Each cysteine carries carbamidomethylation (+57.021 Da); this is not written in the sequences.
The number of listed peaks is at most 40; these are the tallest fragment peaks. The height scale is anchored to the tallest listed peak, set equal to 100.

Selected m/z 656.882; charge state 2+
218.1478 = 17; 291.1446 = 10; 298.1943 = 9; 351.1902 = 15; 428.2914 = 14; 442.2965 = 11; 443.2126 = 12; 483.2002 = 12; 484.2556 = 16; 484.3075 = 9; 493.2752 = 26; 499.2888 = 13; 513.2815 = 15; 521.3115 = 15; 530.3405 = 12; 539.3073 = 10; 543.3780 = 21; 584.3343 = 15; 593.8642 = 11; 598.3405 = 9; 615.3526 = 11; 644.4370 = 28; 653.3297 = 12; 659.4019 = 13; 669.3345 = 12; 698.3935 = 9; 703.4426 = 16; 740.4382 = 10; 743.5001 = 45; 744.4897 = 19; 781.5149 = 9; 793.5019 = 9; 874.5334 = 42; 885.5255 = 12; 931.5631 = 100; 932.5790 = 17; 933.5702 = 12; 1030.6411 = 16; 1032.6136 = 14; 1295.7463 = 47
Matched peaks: 218.1478 [y2], 543.3780 [y5], 644.4370 [y6], 743.5001 [y7], 874.5334 [y8], 931.5631 [y9], 1030.6411 [y10], 669.3345 [b8], 584.3343 [y12-NH3++], 484.2556 [int PVGMV]
Rank 1: GAGPVGMVTLLVAK
Probability: 99%
Other candidates: none found
Modified residues: none | Calculated monoisotopic mass: 1311.7584 Da | Intensity explained: 43% | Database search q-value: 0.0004 | Source protein: Sorbitol dehydrogenase (Sord, Q64442) | Species: Mus musculus

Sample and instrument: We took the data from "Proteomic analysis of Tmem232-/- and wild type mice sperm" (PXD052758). This one is from Mus musculus. The sample: material: sperm from caudal epididymis; time: 8 weeks old; multiplexed genotypes: Tmem232 knockout and wild type. Protease: trypsin. Data acquired on timsTOF Pro. Peaks come from MaxQuant's processed lists, in which most multiply charged fragments are given as 1+.